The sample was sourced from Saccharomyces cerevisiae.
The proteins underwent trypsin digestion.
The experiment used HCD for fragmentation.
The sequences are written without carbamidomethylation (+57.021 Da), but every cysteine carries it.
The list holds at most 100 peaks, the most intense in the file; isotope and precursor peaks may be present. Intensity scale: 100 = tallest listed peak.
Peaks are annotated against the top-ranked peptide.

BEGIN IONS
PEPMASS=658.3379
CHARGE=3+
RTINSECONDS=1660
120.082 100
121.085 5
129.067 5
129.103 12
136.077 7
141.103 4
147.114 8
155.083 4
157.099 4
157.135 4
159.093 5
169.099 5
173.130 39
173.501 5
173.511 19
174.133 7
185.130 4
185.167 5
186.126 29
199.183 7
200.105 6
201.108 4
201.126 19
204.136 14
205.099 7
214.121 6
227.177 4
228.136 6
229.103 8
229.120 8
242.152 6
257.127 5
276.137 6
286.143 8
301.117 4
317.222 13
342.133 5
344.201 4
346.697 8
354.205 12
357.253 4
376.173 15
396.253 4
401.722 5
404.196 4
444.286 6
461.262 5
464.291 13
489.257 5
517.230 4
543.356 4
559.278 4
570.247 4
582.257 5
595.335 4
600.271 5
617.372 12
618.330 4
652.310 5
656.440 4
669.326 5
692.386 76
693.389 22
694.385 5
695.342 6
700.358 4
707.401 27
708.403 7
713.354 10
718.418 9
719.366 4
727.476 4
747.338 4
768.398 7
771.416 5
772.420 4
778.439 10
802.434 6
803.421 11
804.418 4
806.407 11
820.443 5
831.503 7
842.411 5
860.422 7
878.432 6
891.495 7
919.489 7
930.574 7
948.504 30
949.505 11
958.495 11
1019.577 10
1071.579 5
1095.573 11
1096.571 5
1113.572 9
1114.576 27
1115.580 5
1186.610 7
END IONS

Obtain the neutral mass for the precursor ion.
1971.992 Da. Working: subtract the proton mass 1.00728 from the m/z, then multiply by 3.

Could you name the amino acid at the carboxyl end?
Lysine [K].

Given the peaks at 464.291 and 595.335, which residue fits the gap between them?
With a residue mass of 131.040, methionine (M) matches the gap of 131.044.

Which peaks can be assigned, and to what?
y1 +K: 147.114
y2 +G: 204.136
y3 +L: 317.222
y4 +F: 464.291
y5 +M: 595.335
y6 +P: 692.386
y6²⁺: 346.697
y7 +Q: 820.443
y9 +GA: 948.504
y10 +F: 1095.573
b2 +IS: 201.126
b6: 559.278
b9 +ATF: 878.432
y1-H2O: 129.103
y2-H2O: 186.126
y7-NH3: 803.421
b8-H2O: 713.354
b9-H2O: 860.422
a2: 173.130
int GA: 129.067
int AQ: 200.105
int PM-CO: 201.108
int FG: 205.099
int PM: 229.103
int GAQ: 257.127
int FGA: 276.137
int PMF: 376.173
int FGAQ: 404.196
int PMFL: 489.257
immonium F: 120.082
immonium F iso1: 121.085
a2 iso1: 174.133
y6 iso1: 693.389
y7-NH3 iso1: 804.418
y9 iso1: 949.505
y10 iso1: 1096.571

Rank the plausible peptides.
ISTEGAATFFGAQPMFLGK
Probability correct: 99%

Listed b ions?
b2, b6 and b9.

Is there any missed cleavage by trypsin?
It has none.